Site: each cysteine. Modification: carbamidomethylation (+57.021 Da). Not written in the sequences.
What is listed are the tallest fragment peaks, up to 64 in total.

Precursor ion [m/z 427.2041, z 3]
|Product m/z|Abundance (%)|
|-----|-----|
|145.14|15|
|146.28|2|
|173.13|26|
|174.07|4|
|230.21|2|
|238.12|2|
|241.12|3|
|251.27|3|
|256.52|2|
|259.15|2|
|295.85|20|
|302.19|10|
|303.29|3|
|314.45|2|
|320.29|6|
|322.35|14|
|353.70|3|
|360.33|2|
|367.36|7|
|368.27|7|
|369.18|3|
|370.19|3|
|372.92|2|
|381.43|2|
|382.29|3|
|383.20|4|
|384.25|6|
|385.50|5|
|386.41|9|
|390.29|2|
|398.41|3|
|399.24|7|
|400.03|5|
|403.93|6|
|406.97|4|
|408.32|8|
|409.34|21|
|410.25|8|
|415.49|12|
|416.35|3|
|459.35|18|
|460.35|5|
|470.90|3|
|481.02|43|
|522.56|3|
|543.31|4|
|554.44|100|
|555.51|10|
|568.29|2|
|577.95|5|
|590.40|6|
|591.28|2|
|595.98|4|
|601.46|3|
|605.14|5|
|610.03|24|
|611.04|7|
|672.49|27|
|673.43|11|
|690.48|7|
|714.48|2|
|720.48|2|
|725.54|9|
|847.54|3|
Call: ATM(+15.99)LQEMHFR 99%
Molecular formula: C54H86N16O16S2 | Mass error: +4.3 ppm | Share of listed intensity explained: 59% | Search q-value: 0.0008 | Stretches of unproven order: A1-T2, F9-R10
Assignments: {"554.44": "y_8++", "481.02": "y_7++", "672.49": "b_6-H2O+", "173.13": "b_2+", "295.85": "y_4++", "459.35": "y_3+", "145.14": "a_2+", "322.35": "y_2+", "415.49": "y_6-H2O++", "673.43": "b_6-H2O+ 13C", "302.19": "b_3-H2O+", "690.48": "b_6+", "320.29": "b_3+", "590.40": "y_4+", "460.35": "y_3+ 13C", "847.54": "y_6+", "360.33": "y_5++", "591.28": "y_4+ 13C"}

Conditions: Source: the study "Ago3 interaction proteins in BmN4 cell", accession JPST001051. Organism(s): Bombyx mori. BmN4 lysate in Co-IP buffer with or without EDTA; anti-Ago3 antibody crosslinked to Protein G Dynabeads; SDS elution; nanoLC-MS/MS on LTQ Orbitrap Velos, positive mode, CID; Sequest HT search against UniProt Bombyx mori. Recorded for this sample: strain: BmN4; material: cell lysate; extract: anti-Ago3 immunoprecipitate. The enzyme used for digestion was trypsin. Acquisition: CID on LTQ Orbitrap Velos. The fragment scans are low resolution (about ±0.5 m/z).